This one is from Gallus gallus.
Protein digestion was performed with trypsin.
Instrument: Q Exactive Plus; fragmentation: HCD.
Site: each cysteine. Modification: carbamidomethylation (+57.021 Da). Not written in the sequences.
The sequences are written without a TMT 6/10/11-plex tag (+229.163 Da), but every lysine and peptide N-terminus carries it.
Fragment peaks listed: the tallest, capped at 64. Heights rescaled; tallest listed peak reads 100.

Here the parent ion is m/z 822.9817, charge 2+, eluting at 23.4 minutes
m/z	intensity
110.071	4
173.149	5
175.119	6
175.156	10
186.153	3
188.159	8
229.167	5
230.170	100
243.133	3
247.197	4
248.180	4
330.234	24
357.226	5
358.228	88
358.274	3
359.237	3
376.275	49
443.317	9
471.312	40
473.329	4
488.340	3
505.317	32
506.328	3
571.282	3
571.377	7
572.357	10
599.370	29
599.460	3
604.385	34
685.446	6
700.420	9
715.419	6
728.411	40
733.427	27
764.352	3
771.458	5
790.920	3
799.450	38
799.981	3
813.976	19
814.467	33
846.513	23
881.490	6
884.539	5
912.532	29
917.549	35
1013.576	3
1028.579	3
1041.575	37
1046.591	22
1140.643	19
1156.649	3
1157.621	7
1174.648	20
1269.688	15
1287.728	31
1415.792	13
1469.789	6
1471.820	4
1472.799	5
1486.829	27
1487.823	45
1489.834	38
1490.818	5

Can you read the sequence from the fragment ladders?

Given a precursor m/z of 822.9817 and a charge of 2+, the neutral mass equals 1643.949 Da.

The y ions, taken from the C-terminus, build up from water plus a proton (19.018):
y1 376.275: +357.257 = K(+229.16)
y2 505.317: +129.042 = E
y3 604.385: +99.068 = V
y4 733.427: +129.042 = E
y5 846.513: +113.086 = L/I
y6 917.549: +71.036 = A
y7 1046.591: +129.042 = E
y8 1174.648: +128.057 = Q
y9 1287.728: +113.080 = L/I
From the last y ion to the whole peptide (MH+): 357.23 = Q with the terminal +229.16

With a proton (1.007) as the starting point, the b ladder from the N-terminus reads:
b1 358.228: +357.221 = Q with the terminal +229.16
b2 471.312: +113.084 = L/I
b3 599.370: +128.058 = Q
b4 728.411: +129.041 = E
b5 799.450: +71.039 = A
b6 912.532: +113.082 = L/I
b7 1041.575: +129.043 = E
b8 1140.643: +99.068 = V
b9 1269.688: +129.045 = E
From the end of the b ladder to the whole peptide (MH+, less water): 357.26 = K(+229.16)

So the match is QLQEALEVEK, and its mass works out to 1643.950 Da. Caveat: nothing in these steps tells L from I.

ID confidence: very strong, 99%
Interpreted peaks:
230.170: whole tag
358.228: b1
376.275: y1
728.411: b4
471.312: b2
799.450: b5
1041.575: b7
917.549: y6
604.385: y3
814.467: precursor-NH3^2
505.317: y2
1287.728: y9
912.532: b6
599.370: b3
733.427: y4
330.234: a1
846.513: y5
1046.591: y7
1174.648: y8
813.976: precursor-H2O^2
1140.643: b8
1269.688: b9
700.420: a4
443.317: a2
1157.621: y8-NH3
571.377: a3
715.419: y4-H2O
771.458: a5
884.539: a6
1013.576: a7
1028.579: y7-H2O
1156.649: y8-H2O
243.133: int(LE)